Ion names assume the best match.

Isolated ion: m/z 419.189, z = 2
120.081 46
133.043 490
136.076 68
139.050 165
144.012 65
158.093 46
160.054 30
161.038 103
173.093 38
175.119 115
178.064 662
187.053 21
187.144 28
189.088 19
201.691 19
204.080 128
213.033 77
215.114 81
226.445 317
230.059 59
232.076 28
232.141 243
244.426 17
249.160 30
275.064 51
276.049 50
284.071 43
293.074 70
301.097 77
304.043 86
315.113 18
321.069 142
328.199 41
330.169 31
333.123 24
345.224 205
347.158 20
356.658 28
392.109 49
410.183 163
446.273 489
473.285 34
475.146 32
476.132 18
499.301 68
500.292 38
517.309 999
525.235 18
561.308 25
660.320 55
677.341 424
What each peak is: 175.119 y1, 232.141 y2, 345.224 y3, 446.273 y4, 517.309 y5, 677.341 y6, 321.069 b2, 392.109 b3, 158.093 y1-NH3, 215.114 y2-NH3, 328.199 y3-NH3, 499.301 y5-H2O, 660.320 y6-NH3, 330.169 y6-H2O++, 475.146 b4-H2O, 133.043 a1, 293.074 a2, 410.183 prec-H2O++, 173.093 internal AT, 204.080 internal C[Carbamidomethyl]A-CO, 232.076 internal C[Carbamidomethyl]A, 315.113 internal C[Carbamidomethyl]AT-H2O, 333.123 internal C[Carbamidomethyl]AT
Shortlist:
1) C[Carbamidomethyl]C[Carbamidomethyl]ATIGR: 0.99
Modifications: carbamidomethylation on C1 and carbamidomethylation on C2 | Elemental formula: C31H56N12O11S2 | Theoretical neutral mass: 836.3633 Da | Matched intensity: 64% | Backbone bonds with an ion: 6 of 6 | Protein match: Fibrillin-2 (FBN2, P35556) | Precursor neutral mass: 836.363 Da

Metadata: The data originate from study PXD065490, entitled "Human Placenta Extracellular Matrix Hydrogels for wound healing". The specimen is from Homo sapiens. Sample conditions: material: decellularized placental extracellular matrix. Proteolysis was carried out with trypsin. Which instrument? Orbitrap Exploris 480.